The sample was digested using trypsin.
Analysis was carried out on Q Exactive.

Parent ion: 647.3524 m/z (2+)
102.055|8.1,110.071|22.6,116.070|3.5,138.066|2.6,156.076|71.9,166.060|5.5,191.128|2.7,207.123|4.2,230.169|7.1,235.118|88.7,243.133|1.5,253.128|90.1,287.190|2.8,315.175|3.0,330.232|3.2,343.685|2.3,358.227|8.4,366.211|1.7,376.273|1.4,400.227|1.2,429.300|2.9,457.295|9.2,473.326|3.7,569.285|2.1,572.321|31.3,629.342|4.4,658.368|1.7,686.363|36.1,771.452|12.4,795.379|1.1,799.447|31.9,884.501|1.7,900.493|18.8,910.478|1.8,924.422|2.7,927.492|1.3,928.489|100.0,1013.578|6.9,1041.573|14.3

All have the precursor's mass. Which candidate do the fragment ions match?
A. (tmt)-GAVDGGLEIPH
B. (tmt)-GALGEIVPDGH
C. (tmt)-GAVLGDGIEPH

Answer: A

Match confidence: 99%
Ions assigned: 156.08 is y(1); 253.13 is y(2); 366.21 is y(3); 287.19 is b(1); 358.23 is b(2); 457.30 is b(3); 572.32 is b(4); 629.34 is b(5); 686.36 is b(6); 799.45 is b(7); 928.49 is b(8); 1041.57 is b(9); 138.07 is y(1)-H2O; 235.12 is y(2)-H2O; 910.48 is b(8)-H2O; 330.23 is a(2); 429.30 is a(3); 658.37 is a(6); 771.45 is a(7); 900.49 is a(8); 1013.58 is a(9); 243.13 is internal LE; 102.06 is imm. E; 110.07 is imm. H; 230.17 is cleaved tag